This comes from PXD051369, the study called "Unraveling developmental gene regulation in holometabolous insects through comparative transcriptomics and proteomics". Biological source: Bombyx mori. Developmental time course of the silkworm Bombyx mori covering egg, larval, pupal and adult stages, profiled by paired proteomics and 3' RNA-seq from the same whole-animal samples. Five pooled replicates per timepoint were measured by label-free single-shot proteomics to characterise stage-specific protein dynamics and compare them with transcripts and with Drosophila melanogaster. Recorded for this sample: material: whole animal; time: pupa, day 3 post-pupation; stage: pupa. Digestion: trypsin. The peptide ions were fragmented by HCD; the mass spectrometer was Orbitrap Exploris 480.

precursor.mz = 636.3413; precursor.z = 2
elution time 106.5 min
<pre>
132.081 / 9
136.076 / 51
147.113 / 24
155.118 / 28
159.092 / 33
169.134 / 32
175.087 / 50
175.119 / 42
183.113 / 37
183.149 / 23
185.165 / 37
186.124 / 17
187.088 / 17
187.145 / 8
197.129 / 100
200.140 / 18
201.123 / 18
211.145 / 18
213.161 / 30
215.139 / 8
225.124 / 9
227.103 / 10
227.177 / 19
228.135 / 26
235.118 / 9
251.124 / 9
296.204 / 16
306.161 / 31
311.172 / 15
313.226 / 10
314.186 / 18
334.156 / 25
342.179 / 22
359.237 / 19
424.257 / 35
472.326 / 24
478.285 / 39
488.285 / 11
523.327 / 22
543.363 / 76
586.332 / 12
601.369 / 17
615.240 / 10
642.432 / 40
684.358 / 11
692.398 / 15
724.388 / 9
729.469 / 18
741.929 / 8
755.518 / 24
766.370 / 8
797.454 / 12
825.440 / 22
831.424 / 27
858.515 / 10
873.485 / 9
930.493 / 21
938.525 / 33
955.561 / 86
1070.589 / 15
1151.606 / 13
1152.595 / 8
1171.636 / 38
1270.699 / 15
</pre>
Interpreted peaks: Y immonium (136.076), y1 (147.113), W immonium (159.092), a2 (306.161), b2 (334.156), y6 (724.388), y7 (825.440), y8 (938.525)
Rank 1: FWLTYSDVLK
Est. probability: 0.90
Formula: C63H90N12O16
Calculated monoisotopic mass: 1270.6598 Da
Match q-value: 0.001
Protein match: Luciferin 4-monooxygenase (A0A8R2ARZ8)
Protein's organism: Bombyx mori
Observed mass: 1270.668 Da
Another precursor seems to contribute: GKLPIINNDGELVALIAR (3+, m/z 636.04): y1 (175.119), b2 (186.124), y4 (472.326), y5 (543.363), y6 (642.432), y7 (755.518), b11 (1151.606)